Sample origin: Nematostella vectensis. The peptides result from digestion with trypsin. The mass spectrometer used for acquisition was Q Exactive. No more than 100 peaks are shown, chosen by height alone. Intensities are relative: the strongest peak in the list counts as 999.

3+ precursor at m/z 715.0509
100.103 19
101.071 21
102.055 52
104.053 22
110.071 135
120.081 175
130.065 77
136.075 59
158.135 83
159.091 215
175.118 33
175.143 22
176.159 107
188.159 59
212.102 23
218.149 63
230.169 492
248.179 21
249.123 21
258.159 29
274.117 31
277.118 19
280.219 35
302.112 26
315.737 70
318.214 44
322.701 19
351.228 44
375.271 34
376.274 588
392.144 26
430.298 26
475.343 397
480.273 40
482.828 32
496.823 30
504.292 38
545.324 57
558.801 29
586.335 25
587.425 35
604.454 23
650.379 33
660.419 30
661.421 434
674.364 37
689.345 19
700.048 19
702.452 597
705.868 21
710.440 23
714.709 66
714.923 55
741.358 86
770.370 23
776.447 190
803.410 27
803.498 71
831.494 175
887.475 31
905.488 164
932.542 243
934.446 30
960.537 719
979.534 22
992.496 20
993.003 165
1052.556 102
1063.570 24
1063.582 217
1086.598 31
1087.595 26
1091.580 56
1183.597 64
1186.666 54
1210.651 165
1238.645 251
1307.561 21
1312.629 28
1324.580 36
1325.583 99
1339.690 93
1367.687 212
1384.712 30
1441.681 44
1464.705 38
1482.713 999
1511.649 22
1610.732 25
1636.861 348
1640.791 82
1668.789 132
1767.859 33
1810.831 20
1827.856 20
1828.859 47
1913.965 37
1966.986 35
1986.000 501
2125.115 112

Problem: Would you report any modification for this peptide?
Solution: Yes. What should be reported: a TMT 6/10/11-plex tag on the N-terminus, a TMT 6/10/11-plex tag on K1 and a TMT 6/10/11-plex tag on K11.

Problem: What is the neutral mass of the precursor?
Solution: A neutral mass of 2142.131 Da follows from (m/z − 1.00728) × 3.

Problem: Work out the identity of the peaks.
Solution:
ion	m/z
y1+	376.274
y2+	475.343
y3+	661.421
y4+	776.447
y5+	905.488
y6+	1052.556
y7+	1183.597
y8+	1312.629
y9+	1441.681
b1+	587.425
b2+	702.452
b3+	831.494
b4+	960.537
b5+	1091.580
b6+	1238.645
b7+	1367.687
b8+	1482.713
b9+	1668.789
b10+	1767.859
y3-NH3++	322.701
y5-H2O+	887.475
b8-H2O+	1464.705
a3+	803.498
a4+	932.542
a5+	1063.582
a6+	1210.651
a7+	1339.690
a9+	1640.791
internal FE-CO	249.123
internal DW-CO	274.117
internal FE	277.118
internal DW	302.112
internal FED	392.144
imm(E)	102.055
imm(M)	104.053
imm(F)	120.081
imm(W)	159.091
intact tag	230.169

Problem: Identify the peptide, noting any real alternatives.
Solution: [+229.1629]-K[+229.1629]DEEMFEDWVK[+229.1629]
Estimated probability: 0.99